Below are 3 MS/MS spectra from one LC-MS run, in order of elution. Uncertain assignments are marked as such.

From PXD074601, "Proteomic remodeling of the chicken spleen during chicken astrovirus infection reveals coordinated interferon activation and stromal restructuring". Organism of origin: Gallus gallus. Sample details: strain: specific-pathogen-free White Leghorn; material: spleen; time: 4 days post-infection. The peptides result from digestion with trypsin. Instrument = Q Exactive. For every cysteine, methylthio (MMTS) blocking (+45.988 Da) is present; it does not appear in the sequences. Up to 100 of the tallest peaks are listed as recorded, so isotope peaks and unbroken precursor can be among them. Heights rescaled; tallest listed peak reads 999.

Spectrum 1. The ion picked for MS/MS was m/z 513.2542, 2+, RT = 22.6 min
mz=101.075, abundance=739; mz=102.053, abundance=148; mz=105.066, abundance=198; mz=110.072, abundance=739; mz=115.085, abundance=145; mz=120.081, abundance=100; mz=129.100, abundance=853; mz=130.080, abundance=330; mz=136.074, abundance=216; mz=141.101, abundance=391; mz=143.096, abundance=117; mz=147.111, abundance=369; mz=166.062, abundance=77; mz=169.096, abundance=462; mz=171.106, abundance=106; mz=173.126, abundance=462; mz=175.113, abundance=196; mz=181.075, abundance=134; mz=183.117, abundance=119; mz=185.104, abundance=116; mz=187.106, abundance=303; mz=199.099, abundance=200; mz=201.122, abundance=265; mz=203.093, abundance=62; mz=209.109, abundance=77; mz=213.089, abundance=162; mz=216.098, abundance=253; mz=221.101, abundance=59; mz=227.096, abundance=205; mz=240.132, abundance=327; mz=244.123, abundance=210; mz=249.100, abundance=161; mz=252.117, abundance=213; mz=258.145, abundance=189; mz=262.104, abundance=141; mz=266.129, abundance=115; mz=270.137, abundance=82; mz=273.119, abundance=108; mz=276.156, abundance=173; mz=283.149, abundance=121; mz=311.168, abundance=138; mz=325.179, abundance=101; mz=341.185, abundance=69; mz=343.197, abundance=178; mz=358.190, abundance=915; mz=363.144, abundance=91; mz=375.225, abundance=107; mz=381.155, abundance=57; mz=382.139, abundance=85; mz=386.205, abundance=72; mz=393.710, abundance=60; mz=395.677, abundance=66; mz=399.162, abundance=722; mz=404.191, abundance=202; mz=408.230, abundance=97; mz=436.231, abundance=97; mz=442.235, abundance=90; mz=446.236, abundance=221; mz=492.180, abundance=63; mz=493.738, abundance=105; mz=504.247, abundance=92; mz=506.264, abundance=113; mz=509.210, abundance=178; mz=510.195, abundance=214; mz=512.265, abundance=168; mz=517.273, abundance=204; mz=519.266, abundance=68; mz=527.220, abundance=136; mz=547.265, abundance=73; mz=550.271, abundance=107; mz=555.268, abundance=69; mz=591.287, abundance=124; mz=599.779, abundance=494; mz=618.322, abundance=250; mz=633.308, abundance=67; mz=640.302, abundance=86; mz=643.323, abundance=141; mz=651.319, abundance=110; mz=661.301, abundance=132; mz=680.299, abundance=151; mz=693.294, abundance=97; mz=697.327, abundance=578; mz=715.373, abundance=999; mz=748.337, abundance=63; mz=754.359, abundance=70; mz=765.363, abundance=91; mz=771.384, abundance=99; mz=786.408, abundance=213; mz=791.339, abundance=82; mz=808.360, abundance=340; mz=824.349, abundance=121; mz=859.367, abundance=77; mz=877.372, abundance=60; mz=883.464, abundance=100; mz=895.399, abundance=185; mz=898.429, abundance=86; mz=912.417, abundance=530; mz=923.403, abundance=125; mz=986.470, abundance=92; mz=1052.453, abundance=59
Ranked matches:
* ISQGLQHNE (confidence 99%)
Explained intensity: 29%
Observed mass: 1024.494 Da
What each peak is: imm(E) at 102.053, imm(H) at 110.072, a(2) at 173.126, b(2) at 201.122, y(2) at 262.104, int SQG at 273.119, b(3)-H2O at 311.168, y(3)-H2O at 381.155, y(3)-NH3 at 382.139, b(4) at 386.205, y(3) at 399.162, y(7)-H2O^2+ at 404.191, int GLQH at 436.231, precursor-H2O^2+ at 504.247, y(4)-H2O at 509.210, y(4)-NH3 at 510.195, y(4) at 527.220, y(5) at 640.302, y(6)-NH3 at 680.299, y(6) at 697.327, y(7)-NH3 at 808.360, y(8)-NH3 at 895.399, y(8) at 912.417

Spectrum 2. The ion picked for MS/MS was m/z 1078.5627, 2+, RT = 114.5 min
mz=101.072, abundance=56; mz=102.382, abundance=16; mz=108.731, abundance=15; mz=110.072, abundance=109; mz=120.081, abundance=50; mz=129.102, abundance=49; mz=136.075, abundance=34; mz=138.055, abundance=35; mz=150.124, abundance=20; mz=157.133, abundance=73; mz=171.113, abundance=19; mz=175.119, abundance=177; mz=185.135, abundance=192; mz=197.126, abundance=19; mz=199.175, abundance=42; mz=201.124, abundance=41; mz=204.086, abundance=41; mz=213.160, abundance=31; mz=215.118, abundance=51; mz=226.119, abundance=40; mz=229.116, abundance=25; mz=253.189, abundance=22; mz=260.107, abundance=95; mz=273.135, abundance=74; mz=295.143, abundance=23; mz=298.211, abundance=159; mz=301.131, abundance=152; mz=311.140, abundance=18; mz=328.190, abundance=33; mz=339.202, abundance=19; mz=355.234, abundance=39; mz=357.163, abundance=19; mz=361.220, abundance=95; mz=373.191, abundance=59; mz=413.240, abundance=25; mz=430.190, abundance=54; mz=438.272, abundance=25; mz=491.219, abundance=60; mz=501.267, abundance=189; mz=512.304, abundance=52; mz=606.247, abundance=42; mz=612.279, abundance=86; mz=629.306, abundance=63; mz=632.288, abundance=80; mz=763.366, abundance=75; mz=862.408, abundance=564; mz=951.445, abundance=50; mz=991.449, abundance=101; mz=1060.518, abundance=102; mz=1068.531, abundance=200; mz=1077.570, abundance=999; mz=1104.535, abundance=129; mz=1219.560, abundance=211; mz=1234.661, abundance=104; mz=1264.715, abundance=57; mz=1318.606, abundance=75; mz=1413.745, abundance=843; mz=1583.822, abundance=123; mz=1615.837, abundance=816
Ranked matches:
* QMIAQGLPGAIVNVSSQASQR at M+1 (confidence 35%)
* QMIAQ(deam)GLPGAIVNVSSQASQR (confidence 5%)
* another sequence or form (confidence 60%)
Observed mass: 2155.111 Da (M+1 peak)
What each peak is, taking the likeliest candidate: a(1) at 101.072, y(1) at 175.119, int PGA at 226.119, b(2) at 260.107, int LPGA at 339.202, b(3) at 373.191, int PGAIV at 438.272, b(6)-NH3 at 612.279, b(6) at 629.306, y(7) at 763.366, y(14) at 1413.745

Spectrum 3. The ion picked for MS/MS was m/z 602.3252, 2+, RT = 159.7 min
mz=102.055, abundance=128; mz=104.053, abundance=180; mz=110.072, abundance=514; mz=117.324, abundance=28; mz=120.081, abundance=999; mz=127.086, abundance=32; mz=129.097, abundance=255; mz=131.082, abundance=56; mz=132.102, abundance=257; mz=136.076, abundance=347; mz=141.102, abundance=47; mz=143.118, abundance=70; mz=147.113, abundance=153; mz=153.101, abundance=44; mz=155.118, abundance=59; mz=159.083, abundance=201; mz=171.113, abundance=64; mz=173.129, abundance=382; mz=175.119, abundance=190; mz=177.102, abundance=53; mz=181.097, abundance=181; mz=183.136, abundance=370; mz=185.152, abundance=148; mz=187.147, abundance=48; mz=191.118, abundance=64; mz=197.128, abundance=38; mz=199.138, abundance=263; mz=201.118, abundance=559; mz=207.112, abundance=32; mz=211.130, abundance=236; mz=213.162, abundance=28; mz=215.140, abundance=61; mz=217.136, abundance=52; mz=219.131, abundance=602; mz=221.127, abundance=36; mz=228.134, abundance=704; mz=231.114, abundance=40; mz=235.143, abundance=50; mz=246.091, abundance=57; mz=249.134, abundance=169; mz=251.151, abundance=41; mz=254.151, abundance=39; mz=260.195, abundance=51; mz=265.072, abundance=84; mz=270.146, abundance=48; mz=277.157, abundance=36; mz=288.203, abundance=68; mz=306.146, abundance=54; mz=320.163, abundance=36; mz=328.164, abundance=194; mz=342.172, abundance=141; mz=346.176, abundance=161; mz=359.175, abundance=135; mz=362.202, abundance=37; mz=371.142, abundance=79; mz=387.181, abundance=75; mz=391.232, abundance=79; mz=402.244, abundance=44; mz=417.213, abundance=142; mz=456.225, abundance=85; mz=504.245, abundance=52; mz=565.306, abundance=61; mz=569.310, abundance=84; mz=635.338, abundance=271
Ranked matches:
* INMPIPTFASL (confidence 99%)
Explained intensity: 40%
Observed mass: 1202.636 Da
What each peak is: imm(M) at 104.053, imm(F) at 120.081, y(1) at 132.102, y(2) at 219.131, b(2) at 228.134, int FAS at 306.146, int PTF-H2O at 328.164, int PTF at 346.176, b(3) at 359.175, int PTFA at 417.213, b(4) at 456.225, int PTFAS at 504.245, b(5) at 569.310, y(6) at 635.338